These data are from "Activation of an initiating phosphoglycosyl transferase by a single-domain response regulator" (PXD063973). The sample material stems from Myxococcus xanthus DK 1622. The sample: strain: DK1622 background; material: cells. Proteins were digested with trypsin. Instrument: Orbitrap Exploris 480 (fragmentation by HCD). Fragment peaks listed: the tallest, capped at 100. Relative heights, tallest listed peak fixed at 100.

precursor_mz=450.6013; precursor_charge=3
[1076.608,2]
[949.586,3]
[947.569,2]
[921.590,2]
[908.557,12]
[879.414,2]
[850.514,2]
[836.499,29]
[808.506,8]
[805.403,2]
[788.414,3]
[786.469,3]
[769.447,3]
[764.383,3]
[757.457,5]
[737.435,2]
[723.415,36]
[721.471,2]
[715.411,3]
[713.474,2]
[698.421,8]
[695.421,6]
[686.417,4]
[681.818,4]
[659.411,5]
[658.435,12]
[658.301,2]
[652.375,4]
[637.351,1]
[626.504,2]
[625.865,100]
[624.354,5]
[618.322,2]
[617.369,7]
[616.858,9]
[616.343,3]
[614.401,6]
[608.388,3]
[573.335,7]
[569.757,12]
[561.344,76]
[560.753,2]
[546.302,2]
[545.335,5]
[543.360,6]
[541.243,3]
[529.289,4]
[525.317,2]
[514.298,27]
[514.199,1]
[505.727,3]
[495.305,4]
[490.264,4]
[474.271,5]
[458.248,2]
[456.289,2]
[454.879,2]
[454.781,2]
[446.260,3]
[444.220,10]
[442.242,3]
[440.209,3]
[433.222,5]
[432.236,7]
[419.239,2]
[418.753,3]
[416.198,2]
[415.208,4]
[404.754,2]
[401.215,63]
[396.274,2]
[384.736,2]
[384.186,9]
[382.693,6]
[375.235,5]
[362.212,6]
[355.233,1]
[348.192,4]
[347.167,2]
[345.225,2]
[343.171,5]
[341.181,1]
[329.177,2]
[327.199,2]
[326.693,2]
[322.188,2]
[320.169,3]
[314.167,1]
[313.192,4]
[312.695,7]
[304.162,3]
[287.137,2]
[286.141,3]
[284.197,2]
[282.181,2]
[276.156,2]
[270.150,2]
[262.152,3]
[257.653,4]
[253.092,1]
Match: VEGRPIAILPER - 99%
Formula: C60H104N18O17
Explained intensity: 63%
Source protein: DUF1444 domain-containing protein (MXAN_7048, Q1CWR2)
Protein positions: 253-264
Residues whose order the peaks leave open: E11-R12
Peak annotations:
  257.653 y4^2
  270.150 b5^2
  282.181 PIA internal
  286.141 b3
  287.137 y2-NH3
  304.162 y2
  326.693 b6^2
  343.171 EGR internal
  362.212 b7^2
  384.186 y3-NH3
  401.215 y3
  418.753 b8^2
  442.242 b4
  454.781 y8^2
  514.298 y4
  561.344 y10^2
  616.858 y11-H2O^2
  625.865 y11^2
  652.375 b6
  695.421 a7
  698.421 y6
  723.415 b7
  808.506 a8
  836.499 b8
  908.557 y8
  921.590 a9
  949.586 b9
Probably mixed in: RGPFAEFTPGDR/3 at m/z 450.56, with y3 347.167, y4 444.220, b4 458.248, b5 529.289, b7 805.403